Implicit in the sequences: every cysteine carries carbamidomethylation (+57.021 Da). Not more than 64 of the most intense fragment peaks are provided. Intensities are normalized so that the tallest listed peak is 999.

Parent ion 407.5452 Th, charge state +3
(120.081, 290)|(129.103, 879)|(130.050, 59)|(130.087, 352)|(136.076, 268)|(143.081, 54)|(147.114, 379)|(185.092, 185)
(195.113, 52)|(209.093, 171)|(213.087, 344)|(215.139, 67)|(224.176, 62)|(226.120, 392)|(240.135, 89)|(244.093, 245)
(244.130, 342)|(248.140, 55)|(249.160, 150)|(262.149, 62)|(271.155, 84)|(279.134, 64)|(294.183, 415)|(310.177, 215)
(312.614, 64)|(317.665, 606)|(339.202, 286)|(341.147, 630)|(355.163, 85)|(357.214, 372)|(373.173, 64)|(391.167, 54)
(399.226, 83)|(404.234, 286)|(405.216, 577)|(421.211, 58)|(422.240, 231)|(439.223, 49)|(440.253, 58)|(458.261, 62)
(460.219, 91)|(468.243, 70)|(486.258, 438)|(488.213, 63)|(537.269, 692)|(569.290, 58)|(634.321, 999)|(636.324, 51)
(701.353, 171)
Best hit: DKIETPDQFK
Confidence: near certain, 99%
Modifications: none
Chemical formula: C54H85N13O19
Mass error: +4.3 ppm
Intensity explained: 80%
Bond coverage: 8 of 9
Assignments:
(120.081, 290) imm. F|(129.103, 879) y_1-18|(130.050, 59) unknown|(130.087, 352) y_1-17|(136.076, 268) unknown|(143.081, 54) unknown|(147.114, 379) y_1|(185.092, 185) internal-PD-28
(195.113, 52) unknown|(209.093, 171) unknown|(213.087, 344) internal-PD|(215.139, 67) unknown|(224.176, 62) unknown|(226.120, 392) b_2-18|(240.135, 89) unknown|(244.093, 245) internal-DQ
(244.130, 342) b_2|(248.140, 55) unknown|(249.160, 150) unknown|(262.149, 62) unknown|(271.155, 84) unknown|(279.134, 64) unknown|(294.183, 415) y_2|(310.177, 215) unknown
(312.614, 64) unknown|(317.665, 606) y_5(2+)|(339.202, 286) b_3-18|(341.147, 630) internal-PDQ|(355.163, 85) unknown|(357.214, 372) b_3|(373.173, 64) unknown|(391.167, 54) unknown
(399.226, 83) unknown|(404.234, 286) y_3-18|(405.216, 577) y_3-17|(421.211, 58) unknown|(422.240, 231) y_3|(439.223, 49) unknown|(440.253, 58) unknown|(458.261, 62) a_4
(460.219, 91) unknown|(468.243, 70) b_4-18|(486.258, 438) b_4|(488.213, 63) internal-PDQF|(537.269, 692) y_4|(569.290, 58) b_5-18|(634.321, 999) y_5|(636.324, 51) unknown
(701.353, 171) unknown

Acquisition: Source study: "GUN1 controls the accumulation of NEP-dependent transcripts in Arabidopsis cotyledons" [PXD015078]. The biological material was derived from Arabidopsis thaliana. Recorded for this sample: strain: Col-0; genotype: wild type; material: seedlings (cotyledons); treatment: lincomycin; time: 6 days after sowing; extract: soluble protein fraction. Enzyme used for proteolysis: trypsin. Instrument: Q Exactive.